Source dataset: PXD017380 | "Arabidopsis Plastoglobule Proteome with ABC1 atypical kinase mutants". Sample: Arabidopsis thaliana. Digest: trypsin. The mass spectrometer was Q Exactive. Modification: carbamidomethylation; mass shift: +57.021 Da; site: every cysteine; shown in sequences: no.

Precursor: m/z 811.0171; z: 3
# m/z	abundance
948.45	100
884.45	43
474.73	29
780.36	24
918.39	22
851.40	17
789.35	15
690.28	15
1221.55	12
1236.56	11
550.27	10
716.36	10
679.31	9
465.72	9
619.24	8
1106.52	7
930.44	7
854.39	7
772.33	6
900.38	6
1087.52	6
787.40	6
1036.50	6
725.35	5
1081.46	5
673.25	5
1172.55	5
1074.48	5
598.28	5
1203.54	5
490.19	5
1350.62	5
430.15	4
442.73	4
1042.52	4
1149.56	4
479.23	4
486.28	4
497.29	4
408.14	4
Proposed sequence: M[+15.9949]LNDEAVEYEDGTPATEAQM[+15.9949]GK (99%)
Elemental formula: C99H155N25O42S2
Monoisotopic mass: 2430.0203 Da
Error: +3.8 ppm
From protein: Cytochrome c1 2, heme protein, mitochondrial (CYC1-2, Q9FKS5)
Residues: 229-250
Taxon: Arabidopsis thaliana
Fragment ions: 479.23 -> y4; 550.27 -> y5; 679.31 -> y6; 780.36 -> y7; 851.40 -> y8; 948.45 -> y9; 474.73 -> y9++; 1106.52 -> y11; 1221.55 -> y12; 490.19 -> b4; 619.24 -> b5; 690.28 -> b6; 789.35 -> b7; 918.39 -> b8; 1081.46 -> b9; 716.36 -> y7-CH4SO; 787.40 -> y8-CH4SO; 884.45 -> y9-CH4SO; 930.44 -> y9-H2O; 442.73 -> y9-CH4SO++; 465.72 -> y9-H2O++; 1042.52 -> y11-CH4SO; 1203.54 -> y12-H2O; 673.25 -> b6-NH3; 725.35 -> b7-CH4SO; 772.33 -> b7-NH3; 854.39 -> b8-CH4SO; 900.38 -> b8-H2O; 408.14 -> int. YED